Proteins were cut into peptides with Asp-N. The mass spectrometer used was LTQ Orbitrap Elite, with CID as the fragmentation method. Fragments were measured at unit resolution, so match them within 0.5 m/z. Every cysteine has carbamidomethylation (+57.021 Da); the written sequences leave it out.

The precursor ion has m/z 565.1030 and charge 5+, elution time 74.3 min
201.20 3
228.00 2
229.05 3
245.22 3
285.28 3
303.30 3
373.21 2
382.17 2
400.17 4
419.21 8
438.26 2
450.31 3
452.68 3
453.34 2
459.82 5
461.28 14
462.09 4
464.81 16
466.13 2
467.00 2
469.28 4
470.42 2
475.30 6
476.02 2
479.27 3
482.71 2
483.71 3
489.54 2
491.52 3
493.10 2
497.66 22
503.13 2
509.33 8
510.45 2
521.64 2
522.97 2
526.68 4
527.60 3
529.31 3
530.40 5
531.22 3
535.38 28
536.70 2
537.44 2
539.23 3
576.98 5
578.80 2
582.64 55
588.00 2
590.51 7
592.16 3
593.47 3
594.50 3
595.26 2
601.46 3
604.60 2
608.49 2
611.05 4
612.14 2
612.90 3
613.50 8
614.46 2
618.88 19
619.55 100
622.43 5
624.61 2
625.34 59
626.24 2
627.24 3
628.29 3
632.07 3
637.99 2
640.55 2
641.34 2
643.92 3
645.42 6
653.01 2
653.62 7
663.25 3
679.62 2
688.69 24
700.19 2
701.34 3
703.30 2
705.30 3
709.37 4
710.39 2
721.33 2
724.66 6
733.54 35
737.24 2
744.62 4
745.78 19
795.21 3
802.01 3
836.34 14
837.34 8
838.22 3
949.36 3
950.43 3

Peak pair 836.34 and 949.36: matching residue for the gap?
Subtraction gives 113.02, which matches the residue mass of leucine or isoleucine (L/I) (113.08).

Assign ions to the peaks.
| m/z | ion |
|---|---|
| 622.43 | y5 |
| 688.69 | y13(2+) |
| 745.78 | y14(2+) +N |
| 497.66 | y14(3+) |
| 535.38 | y15(3+) +I |
| 582.64 | y17(3+) +AA |
| 625.34 | y18(3+) +Q |
| 245.22 | b2 +DE |
| 373.21 | b3 +K |
| 836.34 | b7 |
| 949.36 | b8 +I |
| 837.34 | b7+i |

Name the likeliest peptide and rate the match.
DEKYGQDIQAAINPVAGKTVTPKQLH
Certainty: near certain